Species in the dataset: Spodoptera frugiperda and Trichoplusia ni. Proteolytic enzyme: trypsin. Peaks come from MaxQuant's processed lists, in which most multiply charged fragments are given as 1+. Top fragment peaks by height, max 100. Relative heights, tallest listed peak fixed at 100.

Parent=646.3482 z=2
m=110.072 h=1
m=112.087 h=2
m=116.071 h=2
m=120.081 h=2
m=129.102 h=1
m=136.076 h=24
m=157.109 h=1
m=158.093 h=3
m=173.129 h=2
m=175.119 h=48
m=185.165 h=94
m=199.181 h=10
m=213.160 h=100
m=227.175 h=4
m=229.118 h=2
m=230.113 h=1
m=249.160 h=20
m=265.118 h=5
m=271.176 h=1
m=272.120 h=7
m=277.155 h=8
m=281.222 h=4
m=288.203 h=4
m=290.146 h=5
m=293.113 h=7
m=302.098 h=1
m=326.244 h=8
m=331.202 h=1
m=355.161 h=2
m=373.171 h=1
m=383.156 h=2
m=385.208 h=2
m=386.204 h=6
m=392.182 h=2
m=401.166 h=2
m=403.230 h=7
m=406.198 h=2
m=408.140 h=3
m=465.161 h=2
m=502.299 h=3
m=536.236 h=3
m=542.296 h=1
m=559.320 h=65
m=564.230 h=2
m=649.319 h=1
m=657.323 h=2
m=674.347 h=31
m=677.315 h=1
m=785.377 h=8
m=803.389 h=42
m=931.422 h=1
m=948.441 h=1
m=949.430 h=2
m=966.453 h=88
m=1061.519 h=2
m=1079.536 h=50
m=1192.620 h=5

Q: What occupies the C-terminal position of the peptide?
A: That is arginine (R).

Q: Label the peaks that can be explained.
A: 175.12 (y1); 290.15 (y2); 403.23 (y3); 502.30 (y4); 559.32 (y5); 674.35 (y6); 803.39 (y7); 966.45 (y8); 1079.54 (y9); 1192.62 (y10); 213.16 (b2); 326.24 (b3); 157.11 (y1-H2O); 158.09 (y1-NH3); 386.20 (y3-NH3); 542.30 (y5-NH3); 657.32 (y6-NH3); 785.38 (y7-H2O); 948.44 (y8-H2O); 949.43 (y8-NH3); 1061.52 (y9-H2O); 185.17 (a2); 199.18 (LI-CO internal); 227.18 (LI internal); 229.12 (LD internal); 249.16 (IY-CO internal); 265.12 (YE-CO internal); 277.16 (IY internal); 293.11 (YE internal); 302.10 (EDG internal); 385.21 (DGVL internal); 401.17 (EDGV internal); 406.20 (IYE internal); 408.14 (YED internal); 465.16 (YEDG internal); 112.09 (R-NH3 immonium); 136.08 (Y immonium)

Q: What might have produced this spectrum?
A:
- VLIYEDGVLDR	firm, 99%

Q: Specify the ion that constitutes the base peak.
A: For m/z 213.160, the assignment is b2: the first 2 residues (VL), charge 1+.